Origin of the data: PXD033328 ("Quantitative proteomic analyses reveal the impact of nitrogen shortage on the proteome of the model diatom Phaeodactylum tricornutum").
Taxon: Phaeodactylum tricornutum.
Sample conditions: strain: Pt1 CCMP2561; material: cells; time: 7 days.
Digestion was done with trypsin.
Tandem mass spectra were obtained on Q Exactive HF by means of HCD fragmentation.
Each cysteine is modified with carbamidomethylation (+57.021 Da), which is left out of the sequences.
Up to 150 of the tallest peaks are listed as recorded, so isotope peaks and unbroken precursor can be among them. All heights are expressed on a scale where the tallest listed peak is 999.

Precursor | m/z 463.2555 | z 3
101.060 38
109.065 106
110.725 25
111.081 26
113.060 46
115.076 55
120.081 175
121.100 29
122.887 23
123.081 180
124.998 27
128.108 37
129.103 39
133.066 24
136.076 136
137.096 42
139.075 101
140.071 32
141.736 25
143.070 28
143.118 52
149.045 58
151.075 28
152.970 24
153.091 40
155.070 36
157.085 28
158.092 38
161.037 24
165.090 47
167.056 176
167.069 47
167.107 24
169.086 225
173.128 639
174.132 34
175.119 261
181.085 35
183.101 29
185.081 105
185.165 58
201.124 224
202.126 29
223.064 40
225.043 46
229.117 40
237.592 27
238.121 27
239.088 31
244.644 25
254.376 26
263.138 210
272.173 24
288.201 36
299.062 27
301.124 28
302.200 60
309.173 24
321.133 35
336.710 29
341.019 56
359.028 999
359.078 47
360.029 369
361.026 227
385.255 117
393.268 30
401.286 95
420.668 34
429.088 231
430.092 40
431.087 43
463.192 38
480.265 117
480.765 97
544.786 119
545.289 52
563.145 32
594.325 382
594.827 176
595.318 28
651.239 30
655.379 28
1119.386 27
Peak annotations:
- y1 +R, 175.119
- y2 +L, 288.201
- y3 +L, 401.286
- y5++ +RD, 336.710
- y8++ +TAD, 480.265
- y9++ +E, 544.786
- y10++ +V, 594.325
- b2 +SL, 201.124
- y1-NH3, 158.092
- y5-NH3, 655.379
- a2, 173.128
- a2 M+1, 174.132
- b2 M+1, 202.126
- y8++ M+1, 480.765
- y9++ M+1, 545.289
- y10++ M+1, 594.827
First choice: SLVETADRDLLR
How sure: almost certain, 99%
Molecular formula: C58H102N18O21; Monoisotopic mass: 1386.7467 Da; Explained intensity: 31%; Backbone bonds with an ion: 7 of 11; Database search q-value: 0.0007; Species: Phaeodactylum tricornutum; Neutral mass: 1386.745 Da; Order not fixed by the main ion series: S1-L2, T5-D7, R8-D9